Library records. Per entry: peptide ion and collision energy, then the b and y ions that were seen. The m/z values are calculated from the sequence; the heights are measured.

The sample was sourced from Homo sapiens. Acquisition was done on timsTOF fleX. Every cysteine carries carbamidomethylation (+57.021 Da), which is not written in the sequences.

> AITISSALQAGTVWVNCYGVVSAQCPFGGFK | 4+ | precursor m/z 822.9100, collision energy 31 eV
(1353.662,7) <y13>;(1197.572,33) <y11>;(1167.046,33) <y21^2>;(1114.610,42) <b12>;
(1098.504,31) <y10>;(1088.011,30) <y19^2>;(1038.477,6) <y18^2>;(1013.563,37) <b11>;
(1011.472,16) <y9>;(945.437,38) <y17^2>;(940.435,31) <y8>;(895.903,63) <y16^2>;
(812.376,73) <y7>;(758.866,56) <y14^2>;(757.445,51) <b8>;(652.345,59) <y6>;
(648.824,65) <y12^2>;(644.361,37) <b7>;(599.290,61) <y11^2>;(573.324,32) <b6>;
(549.755,80) <y10^2>;(486.292,50) <b5>;(406.692,100) <y7^2>;(399.260,32) <b4>;
(286.176,61) <b3>

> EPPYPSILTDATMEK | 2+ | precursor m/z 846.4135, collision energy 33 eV
(1416.672,36) <b13>;(1205.608,54) <y11>;(908.439,68) <y8>;(795.355,86) <y7>;
(579.281,68) <y5>;(407.196,100) <y3>

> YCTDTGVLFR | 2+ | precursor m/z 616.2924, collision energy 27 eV
(1068.514,87) <y9>;(908.484,68) <y8>;(807.436,55) <y7>;(692.409,54) <y6>;
(591.361,53) <y5>;(540.176,43) <b4>;(534.340,28) <y4>;(435.271,67) <y3>;
(324.101,100) <b2>;(322.187,82) <y2>

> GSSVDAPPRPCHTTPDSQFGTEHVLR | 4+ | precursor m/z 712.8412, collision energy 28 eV
(1309.132,10) <y23^2>;(1019.458,74) <b19^2>;(958.510,53) <y8>;(945.924,58) <b18^2>;
(862.921,91) <y15^2>;(811.442,83) <y7>;(743.868,60) <y13^2>;(711.331,100) <b8>;
(653.373,32) <y5>;(614.278,21) <b7>;(524.330,54) <y4>

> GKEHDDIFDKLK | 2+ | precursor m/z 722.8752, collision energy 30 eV
(1259.627,71) <y10>;(1185.553,33) <b10>;(1057.458,92) <b9>;(993.525,50) <y8>;
(878.498,41) <y7>;(763.471,67) <y6>;(650.387,32) <y5>;(567.252,83) <b5>;
(388.292,100) <y3>

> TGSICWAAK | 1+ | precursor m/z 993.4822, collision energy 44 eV
(892.435,41) <y8>;(847.377,89) <b8>;(776.340,27) <b7>;(748.381,77) <y6>;
(705.302,100) <b6>;(635.297,79) <y5>;(246.108,71) <b3>

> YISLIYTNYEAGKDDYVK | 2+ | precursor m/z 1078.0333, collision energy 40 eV
(1402.649,37) <y12>;(1301.601,39) <y11>;(968.509,18) <b8>;(895.452,48) <y8>;
(854.466,23) <b7>;(824.415,100) <y7>;(590.355,62) <b5>;(524.271,52) <y4>;
(477.271,36) <b4>;(409.245,7) <y3>